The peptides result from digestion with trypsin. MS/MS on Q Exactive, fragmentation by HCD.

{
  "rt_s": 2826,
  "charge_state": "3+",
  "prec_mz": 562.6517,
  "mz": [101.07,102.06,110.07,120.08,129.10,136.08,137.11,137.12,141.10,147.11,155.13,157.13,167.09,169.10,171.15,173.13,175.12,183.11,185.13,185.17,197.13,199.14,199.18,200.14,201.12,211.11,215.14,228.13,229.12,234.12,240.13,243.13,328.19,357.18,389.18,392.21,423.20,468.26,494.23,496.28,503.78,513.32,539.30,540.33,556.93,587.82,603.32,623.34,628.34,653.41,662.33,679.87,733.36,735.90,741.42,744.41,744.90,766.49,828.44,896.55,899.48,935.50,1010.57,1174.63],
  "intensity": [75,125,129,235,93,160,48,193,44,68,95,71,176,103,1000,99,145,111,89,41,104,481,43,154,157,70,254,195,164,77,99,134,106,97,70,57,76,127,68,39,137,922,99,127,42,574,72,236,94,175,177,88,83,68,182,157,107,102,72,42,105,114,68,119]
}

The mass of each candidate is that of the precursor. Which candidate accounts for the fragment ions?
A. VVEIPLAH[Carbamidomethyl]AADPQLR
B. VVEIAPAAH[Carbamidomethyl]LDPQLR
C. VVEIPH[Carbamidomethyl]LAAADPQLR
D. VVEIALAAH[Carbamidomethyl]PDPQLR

VVEIAPAAH[Carbamidomethyl]LDPQLR (B). b and y ion matches: 8 for A, 15 for B, 8 for C and 10 for D.

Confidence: 90%
Peak annotations:
171.15: a2
513.32: y4
587.82: y10++
199.14: b2
215.14: EI-CO internal
623.34: y11++
741.42: y6
662.33: PAAH[Carbamidomethyl]LD internal
229.12: VE internal
744.41: y13++
201.12: VE-CO internal
175.12: y1
503.78: y8++
243.13: EI internal
110.07: Imm-H
468.26: y7++
102.06: Imm-E
1174.63: y10
935.50: y7
328.19: b3
169.10: AP internal
539.30: y9++
240.13: APA internal
628.34: y5
185.13: IA internal
679.87: y12++
423.20: H[Carbamidomethyl]LD internal
101.07: Imm-Q
157.13: IA-CO internal
211.11: VE-H2O internal
494.23: AH[Carbamidomethyl]LD internal
735.90: y13-NH3++
141.10: AP-CO internal
496.28: y4-NH3